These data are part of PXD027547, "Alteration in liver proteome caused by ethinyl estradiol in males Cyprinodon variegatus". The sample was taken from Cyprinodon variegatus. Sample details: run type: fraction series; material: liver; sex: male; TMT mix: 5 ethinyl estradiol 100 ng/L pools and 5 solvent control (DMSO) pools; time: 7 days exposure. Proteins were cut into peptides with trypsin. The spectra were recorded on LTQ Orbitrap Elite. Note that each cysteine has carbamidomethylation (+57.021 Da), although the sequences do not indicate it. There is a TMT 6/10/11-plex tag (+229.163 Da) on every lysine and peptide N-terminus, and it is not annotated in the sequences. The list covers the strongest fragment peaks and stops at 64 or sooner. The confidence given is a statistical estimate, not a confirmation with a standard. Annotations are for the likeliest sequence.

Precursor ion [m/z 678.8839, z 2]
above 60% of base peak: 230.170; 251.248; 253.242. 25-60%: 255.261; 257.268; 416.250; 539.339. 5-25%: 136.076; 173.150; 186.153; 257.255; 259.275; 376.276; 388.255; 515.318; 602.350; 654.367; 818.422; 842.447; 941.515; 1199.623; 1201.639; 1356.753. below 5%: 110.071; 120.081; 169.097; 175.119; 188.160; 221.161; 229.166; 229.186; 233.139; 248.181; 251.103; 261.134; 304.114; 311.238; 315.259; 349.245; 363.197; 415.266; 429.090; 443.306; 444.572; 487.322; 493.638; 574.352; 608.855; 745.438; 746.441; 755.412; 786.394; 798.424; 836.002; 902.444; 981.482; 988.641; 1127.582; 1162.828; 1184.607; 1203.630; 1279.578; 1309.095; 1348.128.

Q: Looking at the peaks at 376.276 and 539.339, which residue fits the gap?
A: The distance between the peaks is 163.063, which fits the residue mass of tyrosine (Y), 163.063.

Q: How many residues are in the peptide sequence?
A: The peptide is 7 residues long.

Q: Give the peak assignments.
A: 376.276: y1 +K, 539.339: y2 +Y, 654.367: y3 +D, 755.412: y4 +T, 842.447: y5 +S, 941.515: y6 +V, 416.250: b1 +W, 515.318: b2 +V, 602.350: b3 +S, 818.422: b5 +TD, 981.482: b6 +Y, 388.255: a1, 487.322: a2, 574.352: a3, 1356.753: precursor, 304.114: STD internal, 136.076: imm. Y, 230.170: tag ion

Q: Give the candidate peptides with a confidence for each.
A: WVSTDYK
Estimated probability: 0.99

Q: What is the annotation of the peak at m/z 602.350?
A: Identity of m/z 602.350: b3 - the first 3 residues (WVS), charge 1+.